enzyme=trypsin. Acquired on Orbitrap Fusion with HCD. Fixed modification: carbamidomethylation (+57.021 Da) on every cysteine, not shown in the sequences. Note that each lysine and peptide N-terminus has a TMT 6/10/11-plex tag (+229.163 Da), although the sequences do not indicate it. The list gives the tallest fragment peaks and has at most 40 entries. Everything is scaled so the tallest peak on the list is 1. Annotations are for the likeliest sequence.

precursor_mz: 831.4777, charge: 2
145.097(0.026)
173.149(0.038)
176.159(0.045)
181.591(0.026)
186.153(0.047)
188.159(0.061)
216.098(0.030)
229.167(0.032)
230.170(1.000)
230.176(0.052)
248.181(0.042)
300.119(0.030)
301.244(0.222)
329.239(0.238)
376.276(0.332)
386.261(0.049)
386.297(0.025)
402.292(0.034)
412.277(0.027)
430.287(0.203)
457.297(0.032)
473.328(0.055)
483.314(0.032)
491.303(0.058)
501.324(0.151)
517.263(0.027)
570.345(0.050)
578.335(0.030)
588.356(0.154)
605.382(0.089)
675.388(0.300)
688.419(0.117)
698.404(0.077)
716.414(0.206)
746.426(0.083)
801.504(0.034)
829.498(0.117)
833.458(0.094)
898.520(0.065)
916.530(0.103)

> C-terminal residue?
Lysine, i.e. K.

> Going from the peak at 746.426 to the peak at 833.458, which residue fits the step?
The observed gap, 87.032, agrees with the residue mass of serine (S), 87.032.

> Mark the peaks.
{"376.276": "y1", "491.303": "y2", "578.335": "y3", "675.388": "y4", "746.426": "y5", "833.458": "y6", "329.239": "b1", "430.287": "b2", "501.324": "b3", "588.356": "b4", "716.414": "b5", "829.498": "b6", "916.530": "b7", "412.277": "b2-H2O", "483.314": "b3-H2O", "570.345": "b4-H2O", "698.404": "b5-H2O", "898.520": "b7-H2O", "301.244": "a1", "402.292": "a2", "473.328": "a3", "688.419": "a5", "801.504": "a6", "216.098": "int. SQ", "300.119": "int. PSD", "230.170": "cleaved tag"}

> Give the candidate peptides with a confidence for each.
1) VTASQLSAPSDK [0.99]

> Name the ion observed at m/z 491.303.
The identity of the m/z 491.303 peak is y2: the last 2 residues (DK), charge 1+.

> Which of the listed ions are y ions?
y1, y2, y3, y4, y5 and y6.